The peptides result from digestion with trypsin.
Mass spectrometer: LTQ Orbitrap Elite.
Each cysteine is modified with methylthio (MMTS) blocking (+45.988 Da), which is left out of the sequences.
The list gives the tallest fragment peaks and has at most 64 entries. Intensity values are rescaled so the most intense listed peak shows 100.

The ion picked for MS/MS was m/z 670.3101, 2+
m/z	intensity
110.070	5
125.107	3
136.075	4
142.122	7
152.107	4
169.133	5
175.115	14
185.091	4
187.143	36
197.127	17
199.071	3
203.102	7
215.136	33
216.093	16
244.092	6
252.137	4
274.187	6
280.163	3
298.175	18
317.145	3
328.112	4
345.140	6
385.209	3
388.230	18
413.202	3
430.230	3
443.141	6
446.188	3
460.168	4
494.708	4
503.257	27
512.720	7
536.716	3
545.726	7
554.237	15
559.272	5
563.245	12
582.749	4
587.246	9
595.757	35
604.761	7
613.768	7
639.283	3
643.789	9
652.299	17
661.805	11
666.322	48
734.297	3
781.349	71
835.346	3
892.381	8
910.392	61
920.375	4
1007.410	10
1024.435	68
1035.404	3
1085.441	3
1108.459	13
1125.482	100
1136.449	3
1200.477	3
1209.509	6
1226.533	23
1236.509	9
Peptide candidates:
* LTTNEDYDNVR | 99%
Molecular formula: C55H86N16O23
Monoisotopic mass: 1338.6052 Da
Precursor mass error: +0.4 ppm
Matched intensity: 72%
Bond coverage: 9 of 10
Observed mass: 1338.606 Da
Assigned peaks: Imm-Y at 136.075 | internal TT-H2O at 185.091 | a2+ at 187.143 | b2-H2O+ at 197.127 | internal TT at 203.102 | internal NE at 244.092 | y2+ at 274.187 | b3-H2O+ at 298.175 | internal TTN at 317.145 | internal TNE at 345.140 | y3+ at 388.230 | b4-NH3+ at 413.202 | b4+ at 430.230 | internal TTNE at 446.188 | internal TNED at 460.168 | y4+ at 503.257 | y8++ at 512.720 | y9-H2O++ at 554.237 | b5+ at 559.272 | y9++ at 563.245 | y10-H2O++ at 604.761 | y10++ at 613.768 | y5+ at 666.322 | y6+ at 781.349 | y7-H2O+ at 892.381 | y7+ at 910.392 | y8-NH3+ at 1007.410 | y8+ at 1024.435 | y9-NH3+ at 1108.459 | y9+ at 1125.482 | y10-NH3+ at 1209.509 | y10+ at 1226.533